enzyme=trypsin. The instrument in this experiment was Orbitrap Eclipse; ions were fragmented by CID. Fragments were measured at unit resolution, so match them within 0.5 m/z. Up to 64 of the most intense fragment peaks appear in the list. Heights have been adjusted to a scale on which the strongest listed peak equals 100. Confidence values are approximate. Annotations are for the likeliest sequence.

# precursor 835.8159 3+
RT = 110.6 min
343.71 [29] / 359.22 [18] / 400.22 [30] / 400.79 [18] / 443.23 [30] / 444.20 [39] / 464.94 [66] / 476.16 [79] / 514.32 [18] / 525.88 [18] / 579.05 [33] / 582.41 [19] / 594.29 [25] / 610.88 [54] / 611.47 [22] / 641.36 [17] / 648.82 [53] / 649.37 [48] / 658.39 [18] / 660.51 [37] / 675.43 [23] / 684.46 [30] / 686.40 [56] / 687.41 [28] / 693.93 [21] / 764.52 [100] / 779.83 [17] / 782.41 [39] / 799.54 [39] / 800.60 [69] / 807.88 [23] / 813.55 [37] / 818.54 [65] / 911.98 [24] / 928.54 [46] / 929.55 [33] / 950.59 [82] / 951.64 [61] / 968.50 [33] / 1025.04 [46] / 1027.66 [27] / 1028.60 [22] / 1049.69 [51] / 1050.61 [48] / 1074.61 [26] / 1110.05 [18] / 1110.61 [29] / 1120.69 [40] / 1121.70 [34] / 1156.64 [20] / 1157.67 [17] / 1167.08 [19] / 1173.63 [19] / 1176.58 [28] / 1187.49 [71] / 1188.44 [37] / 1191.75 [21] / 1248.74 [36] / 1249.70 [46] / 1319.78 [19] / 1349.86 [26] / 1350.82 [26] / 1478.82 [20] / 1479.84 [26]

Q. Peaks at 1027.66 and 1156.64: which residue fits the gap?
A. Gap of 128.98 observed, consistent with residue mass 129.04 for glutamate (E).

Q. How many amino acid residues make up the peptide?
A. The peptide is 21 residues long.

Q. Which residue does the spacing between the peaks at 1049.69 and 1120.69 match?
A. Observed difference: 71.00. Matching residue: alanine (A). Residue mass: 71.04.

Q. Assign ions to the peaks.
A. y3 = 359.22, y6 = 684.46, y7 = 813.55, y8 = 950.59, y9 = 1049.69, y10 = 1120.69, y11 = 1191.75, y12 = 1248.74, y13 = 1349.86, y13^2 = 675.43, y14 = 1478.82, b4 = 686.40, b4^2 = 343.71, b5 = 799.54, b5^2 = 400.22, b6 = 928.54, b7 = 1027.66, b7^2 = 514.32, b8 = 1156.64, b15^2 = 911.98, b16^2 = 968.50, b17^2 = 1025.04, b19^2 = 1110.05, b10-H2O^2 = 648.82, b2 or y8^2 = 476.16, b4 13C = 687.41, b6 13C = 929.55, y8 13C = 951.64, b7 13C = 1028.60, y10 13C = 1121.70, b8 13C = 1157.67, y13 13C = 1350.82

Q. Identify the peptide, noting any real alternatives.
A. [TMTpro]-GNPLLEVETGAAVHELLVALR - secure, 99%

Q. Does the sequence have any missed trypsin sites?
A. The peptide contains none.

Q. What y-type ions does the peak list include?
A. y3, y6, y7, y8, y9, y10, y11, y12, y13 and y14.

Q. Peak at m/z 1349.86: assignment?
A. The peak at m/z 1349.86 is the ion y13, which here means the last 13 residues (TGAAVHELLVALR), charge 1+.